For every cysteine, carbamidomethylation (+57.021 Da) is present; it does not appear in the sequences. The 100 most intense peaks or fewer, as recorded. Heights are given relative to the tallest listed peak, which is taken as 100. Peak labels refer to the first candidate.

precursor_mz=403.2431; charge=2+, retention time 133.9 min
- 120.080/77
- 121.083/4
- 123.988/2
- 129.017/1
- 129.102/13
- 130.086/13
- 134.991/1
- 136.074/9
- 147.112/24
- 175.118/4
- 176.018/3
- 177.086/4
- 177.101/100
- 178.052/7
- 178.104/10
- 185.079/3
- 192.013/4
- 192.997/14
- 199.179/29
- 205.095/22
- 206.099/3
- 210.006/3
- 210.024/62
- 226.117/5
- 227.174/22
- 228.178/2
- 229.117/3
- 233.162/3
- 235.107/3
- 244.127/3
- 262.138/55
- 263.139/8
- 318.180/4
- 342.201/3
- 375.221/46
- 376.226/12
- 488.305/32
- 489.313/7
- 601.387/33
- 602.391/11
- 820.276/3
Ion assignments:
147.112,y1 +K
262.138,y2 +D
375.221,y3 +L
488.305,y4 +I
601.387,y5 +L
205.095,b2 +FG
318.180,b3 +L
129.102,y1-H2O
130.086,y1-NH3
244.127,y2-H2O
177.101,a2
199.179,LI-CO internal
227.174,LI internal
229.117,LD internal
342.201,ILD internal
120.080,immonium F
121.083,immonium F 13C
178.104,a2 13C
206.099,b2 13C
228.178,LI internal 13C
263.139,y2 13C
376.226,y3 13C
489.313,y4 13C
602.391,y5 13C
Top candidate: FGLILDK
Probability: 99%
Modified residues: none
Calculated monoisotopic mass: 804.4745 Da
Precursor error: -3.6 ppm
Bonds covered: 5 of 6
Taxon: Mus musculus
Measured neutral mass: 804.472 Da
Residues the ladder does not order: F1-G2

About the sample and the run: Species listed for the study: Homo sapiens and Mus musculus. The proteins underwent trypsin digestion. These spectra were measured on Q Exactive.